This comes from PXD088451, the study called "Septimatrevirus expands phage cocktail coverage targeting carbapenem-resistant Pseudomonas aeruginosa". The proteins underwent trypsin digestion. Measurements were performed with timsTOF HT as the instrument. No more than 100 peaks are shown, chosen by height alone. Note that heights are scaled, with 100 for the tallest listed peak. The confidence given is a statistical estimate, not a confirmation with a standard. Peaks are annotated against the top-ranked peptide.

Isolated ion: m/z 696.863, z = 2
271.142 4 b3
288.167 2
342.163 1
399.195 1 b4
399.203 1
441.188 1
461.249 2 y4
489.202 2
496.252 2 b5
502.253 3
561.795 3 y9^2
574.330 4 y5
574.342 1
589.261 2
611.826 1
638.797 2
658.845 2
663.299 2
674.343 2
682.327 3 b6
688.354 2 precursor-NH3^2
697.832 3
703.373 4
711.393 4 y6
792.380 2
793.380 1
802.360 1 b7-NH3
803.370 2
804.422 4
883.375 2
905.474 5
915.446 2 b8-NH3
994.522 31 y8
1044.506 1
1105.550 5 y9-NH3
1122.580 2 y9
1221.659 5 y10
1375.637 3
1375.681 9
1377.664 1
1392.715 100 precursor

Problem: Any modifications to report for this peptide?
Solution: No modifications to list.

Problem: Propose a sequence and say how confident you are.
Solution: GNVQPWHIQSAR
Est. probability: 99%

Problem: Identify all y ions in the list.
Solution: y4, y5, y6, y8, y9 and y10.